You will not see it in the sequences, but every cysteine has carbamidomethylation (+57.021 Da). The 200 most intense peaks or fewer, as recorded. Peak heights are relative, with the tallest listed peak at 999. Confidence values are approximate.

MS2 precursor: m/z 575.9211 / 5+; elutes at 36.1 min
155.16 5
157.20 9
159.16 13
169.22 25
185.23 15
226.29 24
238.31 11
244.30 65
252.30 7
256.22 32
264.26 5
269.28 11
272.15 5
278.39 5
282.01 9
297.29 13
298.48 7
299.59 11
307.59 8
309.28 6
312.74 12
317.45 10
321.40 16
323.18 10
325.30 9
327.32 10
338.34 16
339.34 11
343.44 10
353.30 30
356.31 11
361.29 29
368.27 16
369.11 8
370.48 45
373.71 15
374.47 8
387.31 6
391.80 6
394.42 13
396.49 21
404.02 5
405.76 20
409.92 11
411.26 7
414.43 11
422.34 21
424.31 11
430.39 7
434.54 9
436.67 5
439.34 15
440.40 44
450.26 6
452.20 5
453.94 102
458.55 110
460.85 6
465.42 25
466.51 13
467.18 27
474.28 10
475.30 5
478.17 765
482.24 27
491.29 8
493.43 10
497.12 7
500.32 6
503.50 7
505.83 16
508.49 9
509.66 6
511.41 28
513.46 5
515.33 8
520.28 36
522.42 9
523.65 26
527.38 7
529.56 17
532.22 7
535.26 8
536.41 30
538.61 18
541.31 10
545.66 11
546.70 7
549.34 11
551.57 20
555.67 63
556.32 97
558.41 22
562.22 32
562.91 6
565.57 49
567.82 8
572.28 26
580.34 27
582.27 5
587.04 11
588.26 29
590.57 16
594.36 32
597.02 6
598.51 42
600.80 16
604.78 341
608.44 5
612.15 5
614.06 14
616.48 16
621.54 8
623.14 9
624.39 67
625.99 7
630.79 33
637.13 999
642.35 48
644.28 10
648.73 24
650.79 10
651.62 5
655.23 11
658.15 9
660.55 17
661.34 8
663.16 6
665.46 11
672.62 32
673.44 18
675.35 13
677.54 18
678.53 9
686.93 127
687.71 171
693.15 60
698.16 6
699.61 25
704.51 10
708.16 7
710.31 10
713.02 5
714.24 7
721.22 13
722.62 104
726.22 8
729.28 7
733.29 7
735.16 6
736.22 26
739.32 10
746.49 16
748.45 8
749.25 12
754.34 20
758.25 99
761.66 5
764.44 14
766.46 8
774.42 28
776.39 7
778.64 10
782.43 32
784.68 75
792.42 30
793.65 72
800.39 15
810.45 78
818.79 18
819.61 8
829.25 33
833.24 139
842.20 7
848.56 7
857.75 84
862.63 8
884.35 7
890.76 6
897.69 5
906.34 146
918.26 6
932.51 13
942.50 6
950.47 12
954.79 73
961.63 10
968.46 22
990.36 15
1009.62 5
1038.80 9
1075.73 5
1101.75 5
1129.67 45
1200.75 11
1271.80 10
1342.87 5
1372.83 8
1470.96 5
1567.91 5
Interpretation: SAPASTTPSPAPPGAAAAPASRPKPKPAVPK
Certainty: very strong
Could also be: none
Formula: C128H211N37O38 | Theoretical neutral mass: 2874.5716 Da | Error: -0.9 ppm | Species: Pogona vitticeps | Measured neutral mass: 2874.569 Da | Residues the ladder does not order: S1-A11, A18-K26, P27-V29, P30-K31
Annotation:
  637.13 y20+++ or b15-H2O++
  604.78 y19+++
  906.34 y19++
  686.93 y13++ or y22-H2O+++
  722.62 y14++
  758.25 y15++
  857.75 y18++
  954.79 y20++
  793.65 y16++
  244.30 y2
  829.25 y17++
  588.26 a7
  511.41 y5
  968.46 b11

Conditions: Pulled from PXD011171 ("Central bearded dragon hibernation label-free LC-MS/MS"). Sample species: Pogona vitticeps. The proteins had been digested by trypsin. The instrument in this experiment was Orbitrap Fusion Lumos. Fragment m/z values are accurate only to about 0.5.